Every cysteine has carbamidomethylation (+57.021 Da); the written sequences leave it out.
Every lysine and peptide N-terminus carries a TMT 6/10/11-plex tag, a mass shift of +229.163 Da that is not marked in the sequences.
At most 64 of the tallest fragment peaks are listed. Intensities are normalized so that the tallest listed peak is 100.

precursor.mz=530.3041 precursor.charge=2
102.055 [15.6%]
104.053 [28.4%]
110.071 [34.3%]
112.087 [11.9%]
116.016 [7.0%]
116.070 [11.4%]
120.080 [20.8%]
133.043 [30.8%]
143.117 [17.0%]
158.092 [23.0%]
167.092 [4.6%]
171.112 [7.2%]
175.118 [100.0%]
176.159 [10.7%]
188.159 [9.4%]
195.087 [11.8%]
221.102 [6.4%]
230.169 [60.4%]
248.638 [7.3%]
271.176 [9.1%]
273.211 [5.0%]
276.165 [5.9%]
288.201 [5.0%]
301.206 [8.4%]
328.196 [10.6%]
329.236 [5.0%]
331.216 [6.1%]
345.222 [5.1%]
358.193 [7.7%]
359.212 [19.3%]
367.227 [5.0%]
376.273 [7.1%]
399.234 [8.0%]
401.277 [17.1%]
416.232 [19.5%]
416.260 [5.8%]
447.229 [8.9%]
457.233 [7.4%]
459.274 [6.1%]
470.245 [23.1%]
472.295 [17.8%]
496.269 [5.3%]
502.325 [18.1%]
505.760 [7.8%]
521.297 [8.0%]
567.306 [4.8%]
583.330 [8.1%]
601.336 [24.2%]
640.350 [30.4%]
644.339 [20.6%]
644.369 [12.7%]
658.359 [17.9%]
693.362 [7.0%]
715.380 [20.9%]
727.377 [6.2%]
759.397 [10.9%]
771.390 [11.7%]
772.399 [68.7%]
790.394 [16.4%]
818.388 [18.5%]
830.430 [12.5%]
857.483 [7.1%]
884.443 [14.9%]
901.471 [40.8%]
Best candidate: ADDIAGIR - firm
Modifications: only the fixed ones | Matched intensity: 40% | Backbone bonds with an ion: 6 of 7 | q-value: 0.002 | Observed mass: 1058.594 Da | Order not shown by the fragments: D3-I4
Fragment assignments:
y1	175.118
y2	288.201
y3	345.222
y4	416.260
y6	644.369
y7	759.397
b1	301.206
b2	416.232
b4	644.339
b5	715.380
b6	772.399
y1-NH3	158.092
y2-NH3	271.176
y3-NH3	328.196
y4-NH3	399.234
a1	273.211
precursor-H2O++	521.297
immonium R-NH3	112.087
whole tag	230.169

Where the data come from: Sampled organism(s): Nematostella vectensis. The digestion used trypsin. Acquisition was done on Q Exactive.